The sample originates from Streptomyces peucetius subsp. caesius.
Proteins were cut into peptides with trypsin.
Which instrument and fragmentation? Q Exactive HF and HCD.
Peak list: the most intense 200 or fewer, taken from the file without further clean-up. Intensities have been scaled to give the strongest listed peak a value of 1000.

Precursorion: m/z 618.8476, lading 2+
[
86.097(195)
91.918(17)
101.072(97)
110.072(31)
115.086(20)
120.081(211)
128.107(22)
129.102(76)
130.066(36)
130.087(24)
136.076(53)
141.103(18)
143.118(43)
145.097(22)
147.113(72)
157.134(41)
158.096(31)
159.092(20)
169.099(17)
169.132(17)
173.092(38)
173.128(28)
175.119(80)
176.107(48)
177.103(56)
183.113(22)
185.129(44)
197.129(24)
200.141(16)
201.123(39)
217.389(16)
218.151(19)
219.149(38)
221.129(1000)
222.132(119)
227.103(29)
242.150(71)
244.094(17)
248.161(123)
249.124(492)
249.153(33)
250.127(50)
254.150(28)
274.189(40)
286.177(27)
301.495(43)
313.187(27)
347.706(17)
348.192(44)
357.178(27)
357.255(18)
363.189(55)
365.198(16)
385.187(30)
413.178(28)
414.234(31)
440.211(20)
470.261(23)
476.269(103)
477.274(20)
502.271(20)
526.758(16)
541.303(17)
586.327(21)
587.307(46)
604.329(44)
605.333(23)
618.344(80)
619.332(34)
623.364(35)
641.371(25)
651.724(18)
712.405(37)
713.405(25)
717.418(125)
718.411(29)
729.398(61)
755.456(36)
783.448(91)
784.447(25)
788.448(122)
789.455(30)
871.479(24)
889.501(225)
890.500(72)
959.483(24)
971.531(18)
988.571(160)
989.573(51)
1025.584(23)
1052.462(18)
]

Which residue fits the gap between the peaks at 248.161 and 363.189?
The distance between the peaks is 115.028, which fits the residue mass of aspartate (D), 115.027.

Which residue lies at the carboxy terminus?
Lysine (K)

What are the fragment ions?
147.113 is y1 | 248.161 is y2 | 363.189 is y3 | 476.269 is y4 | 604.329 is y5 | 717.418 is y6 | 788.448 is y7 | 889.501 is y8 | 988.571 is y9 | 249.124 is b2 | 348.192 is b3 | 129.102 is y1-H2O | 130.087 is y1-NH3 | 586.327 is y5-H2O | 587.307 is y5-NH3 | 871.479 is y8-H2O | 502.271 is b5-H2O | 971.531 is b9-H2O | 221.129 is a2 | 145.097 is TA-CO internal | 157.134 is AL-CO internal | 173.092 is TA internal | 173.128 is VT-CO internal | 183.113 is VT-H2O internal | 185.129 is AL internal | 201.123 is VT internal | 242.150 is LQ internal | 286.177 is TAL internal | 313.187 is ALQ internal | 357.178 is QLD internal | 414.234 is TALQ internal | 470.261 is LQLD internal | 86.097 is imm. L/I | 101.072 is imm. Q | 120.081 is imm. F | 222.132 is a2 isotope | 250.127 is b2 isotope | 477.274 is y4 isotope | 605.333 is y5 isotope | 789.455 is y7 isotope | 890.500 is y8 isotope | 989.573 is y9 isotope

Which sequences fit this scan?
{"TFVTALQLDTK": 0.99}

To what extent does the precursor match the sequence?
Against the calculated m/z of 618.8454, the error is +3.6 ppm.